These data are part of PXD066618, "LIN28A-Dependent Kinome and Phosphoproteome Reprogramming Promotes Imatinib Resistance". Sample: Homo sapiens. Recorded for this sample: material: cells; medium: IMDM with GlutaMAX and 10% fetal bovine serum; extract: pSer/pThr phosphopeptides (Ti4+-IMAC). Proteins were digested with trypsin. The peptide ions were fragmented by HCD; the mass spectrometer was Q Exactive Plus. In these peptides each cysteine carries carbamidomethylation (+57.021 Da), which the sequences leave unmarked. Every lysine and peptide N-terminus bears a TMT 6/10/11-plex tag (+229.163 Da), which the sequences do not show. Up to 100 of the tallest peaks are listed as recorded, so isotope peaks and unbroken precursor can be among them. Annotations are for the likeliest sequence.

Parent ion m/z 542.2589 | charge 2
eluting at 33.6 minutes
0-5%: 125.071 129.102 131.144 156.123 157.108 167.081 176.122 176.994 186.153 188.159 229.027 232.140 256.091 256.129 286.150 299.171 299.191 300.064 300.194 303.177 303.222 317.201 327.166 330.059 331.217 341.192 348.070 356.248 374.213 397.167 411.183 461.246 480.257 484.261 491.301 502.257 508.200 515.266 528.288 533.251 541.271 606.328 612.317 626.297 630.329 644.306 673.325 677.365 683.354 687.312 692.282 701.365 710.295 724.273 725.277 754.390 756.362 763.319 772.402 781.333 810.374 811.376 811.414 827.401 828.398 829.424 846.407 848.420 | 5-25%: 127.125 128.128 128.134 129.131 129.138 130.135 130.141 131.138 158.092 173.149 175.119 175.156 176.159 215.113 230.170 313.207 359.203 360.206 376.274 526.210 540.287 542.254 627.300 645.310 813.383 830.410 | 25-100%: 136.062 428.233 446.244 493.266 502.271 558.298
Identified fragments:
175.12	y1 +R
232.14	y2 +G
303.18	y3 +A
374.21	y4 +A
461.25	y5 +S
558.30	y6 +P
673.33	y7 +D
411.18	b1 +T(ph)
526.21	b2 +D
710.30	b4 +PS
781.33	b5 +A
157.11	y1-18
158.09	y1-17
215.11	y2-17
286.15	y3-17
540.29	y6-18
428.23	b2-98
508.20	b2-18
612.32	b4-98
692.28	b4-18
683.35	b5-98
763.32	b5-18
754.39	b6-98
811.41	b7-98
493.27	prec-98(2+)
533.25	prec-18(2+)
542.25	prec(2+)
256.13	PSA internal
327.17	PSAA internal
230.17	whole tag
127.13	reporter
128.13	reporter
128.13	reporter
129.13	reporter
129.14	reporter
130.14	reporter
130.14	reporter
131.14	reporter
131.14	reporter
176.12	y1 isotope
What it could be:
  T(ph)DPSAAGR - very likely, 90%
Modifications: phosphorylation on T1; Calculated monoisotopic mass: 1082.4960 Da; Mass error: +6.6 ppm; Taxon: Homo sapiens